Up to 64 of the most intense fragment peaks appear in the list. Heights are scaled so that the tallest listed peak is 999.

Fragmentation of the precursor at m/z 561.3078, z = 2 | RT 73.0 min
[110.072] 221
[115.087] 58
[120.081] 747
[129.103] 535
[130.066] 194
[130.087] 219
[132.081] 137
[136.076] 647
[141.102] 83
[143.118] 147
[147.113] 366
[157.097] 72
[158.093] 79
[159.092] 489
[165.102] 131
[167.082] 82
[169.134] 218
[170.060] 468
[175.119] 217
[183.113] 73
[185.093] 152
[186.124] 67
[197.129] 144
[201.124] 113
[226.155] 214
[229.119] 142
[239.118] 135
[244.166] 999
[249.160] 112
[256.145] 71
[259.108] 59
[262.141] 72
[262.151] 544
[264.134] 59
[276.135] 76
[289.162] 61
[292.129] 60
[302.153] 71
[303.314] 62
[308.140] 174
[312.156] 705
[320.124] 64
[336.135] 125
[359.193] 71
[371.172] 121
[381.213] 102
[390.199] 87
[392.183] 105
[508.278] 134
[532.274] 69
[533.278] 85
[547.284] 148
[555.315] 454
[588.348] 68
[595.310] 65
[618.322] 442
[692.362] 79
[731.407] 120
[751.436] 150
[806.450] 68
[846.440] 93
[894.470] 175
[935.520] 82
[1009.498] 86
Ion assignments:
- 147.113: y1 +K
- 244.166: y2 +P
- 359.193: y3 +D
- 555.315: y5 +PV
- 751.436: y7 +PV
- 935.520: y9 +PS
- 371.172: b3 +WPS
- 129.103: y1-H2O
- 130.087: y1-NH3
- 226.155: y2-H2O
- 256.145: a2
- 312.156: PVD internal
- 381.213: PSPV internal
- 508.278: PVPVD internal
- 159.092: imm W
Proposed peptide: WPSPVPVDPK
Estimated confidence: very high, 99%
Modifications: none
Explained intensity: 38%
Backbone bonds with an ion: 6 of 9
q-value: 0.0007
Source protein: Ciliary rootlet coiled-coil protein 2 (Crocc2, F6XLV1)
Species: Mus musculus

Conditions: Organism: Mus musculus. Recorded for this sample: strain: C57BL/6J; material: isolated lung alveolar type 2 cells; genotype: Sftpc I73T knock-in (I73T/CreERT). Digestion enzyme: trypsin. Fragmentation by HCD; spectra measured on Q Exactive HF.